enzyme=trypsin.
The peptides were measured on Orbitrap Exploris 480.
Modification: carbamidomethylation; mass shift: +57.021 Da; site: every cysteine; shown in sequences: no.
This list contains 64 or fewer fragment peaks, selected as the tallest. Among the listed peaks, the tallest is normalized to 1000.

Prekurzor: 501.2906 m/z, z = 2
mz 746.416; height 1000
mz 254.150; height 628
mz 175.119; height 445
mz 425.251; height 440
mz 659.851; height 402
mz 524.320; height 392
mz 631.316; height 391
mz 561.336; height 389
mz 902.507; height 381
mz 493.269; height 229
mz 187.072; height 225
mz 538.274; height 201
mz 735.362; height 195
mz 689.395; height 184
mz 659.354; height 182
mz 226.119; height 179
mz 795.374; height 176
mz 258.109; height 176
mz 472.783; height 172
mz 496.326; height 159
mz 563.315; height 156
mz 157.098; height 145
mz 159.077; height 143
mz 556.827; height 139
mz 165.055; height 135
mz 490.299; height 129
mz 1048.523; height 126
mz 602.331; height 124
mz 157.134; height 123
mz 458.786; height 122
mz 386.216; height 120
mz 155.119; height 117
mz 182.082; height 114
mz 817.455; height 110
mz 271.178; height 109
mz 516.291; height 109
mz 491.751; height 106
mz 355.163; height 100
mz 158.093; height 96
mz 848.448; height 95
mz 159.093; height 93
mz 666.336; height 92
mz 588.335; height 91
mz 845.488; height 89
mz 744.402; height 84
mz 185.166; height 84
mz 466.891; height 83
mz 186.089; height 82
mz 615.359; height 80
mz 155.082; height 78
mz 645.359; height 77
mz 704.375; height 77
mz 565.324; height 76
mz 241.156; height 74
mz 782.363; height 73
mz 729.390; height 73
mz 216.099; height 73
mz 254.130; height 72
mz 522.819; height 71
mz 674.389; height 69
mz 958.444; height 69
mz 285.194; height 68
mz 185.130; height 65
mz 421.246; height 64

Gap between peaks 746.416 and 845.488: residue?
The difference is 99.072, which corresponds to valine (V), residue mass 99.068.

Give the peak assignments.
y(1) at 175.119; y(4) at 490.299; y(5) at 561.336; y(6) at 689.395; y(7) at 746.416; y(8) at 845.488; y(9) at 902.507; b(2) at 157.098; y(1)-NH3 at 158.093; y(7)-NH3 at 729.390

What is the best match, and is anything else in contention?
1. VGVGQATLTR	high, 99%

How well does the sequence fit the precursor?
The computed m/z is 501.2905; the error is therefore +0.1 ppm.

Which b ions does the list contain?
b2.

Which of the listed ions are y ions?
y1, y4, y5, y6, y7, y8 and y9.

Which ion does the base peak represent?
m/z 746.416 = y(7); the last 7 residues (GQATLTR), charge 1+.